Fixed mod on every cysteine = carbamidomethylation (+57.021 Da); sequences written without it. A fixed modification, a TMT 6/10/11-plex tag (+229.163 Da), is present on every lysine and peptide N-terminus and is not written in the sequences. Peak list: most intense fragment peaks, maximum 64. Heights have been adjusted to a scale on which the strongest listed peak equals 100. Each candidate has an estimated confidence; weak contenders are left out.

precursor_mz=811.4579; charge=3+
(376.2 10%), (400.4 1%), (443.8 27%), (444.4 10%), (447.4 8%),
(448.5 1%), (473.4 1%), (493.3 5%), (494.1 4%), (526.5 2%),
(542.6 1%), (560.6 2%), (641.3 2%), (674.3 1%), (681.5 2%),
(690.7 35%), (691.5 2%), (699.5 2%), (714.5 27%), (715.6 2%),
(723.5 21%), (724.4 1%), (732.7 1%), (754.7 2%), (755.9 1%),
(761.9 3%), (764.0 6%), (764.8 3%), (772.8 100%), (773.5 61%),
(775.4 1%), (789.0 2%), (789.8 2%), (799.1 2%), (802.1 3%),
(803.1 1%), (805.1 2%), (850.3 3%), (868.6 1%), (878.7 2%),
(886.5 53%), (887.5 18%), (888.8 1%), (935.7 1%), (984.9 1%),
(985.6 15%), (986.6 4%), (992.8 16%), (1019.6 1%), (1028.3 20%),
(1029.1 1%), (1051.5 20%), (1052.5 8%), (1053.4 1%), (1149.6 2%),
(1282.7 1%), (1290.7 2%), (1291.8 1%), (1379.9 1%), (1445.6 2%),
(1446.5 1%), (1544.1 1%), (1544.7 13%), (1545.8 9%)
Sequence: not identified
Measured neutral mass: 2431.352 Da

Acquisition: The sample was obtained from Sparus aurata. The digest was prepared with trypsin. How were the ions fragmented? By CID. MS2 resolution: low (0.5 m/z tolerance).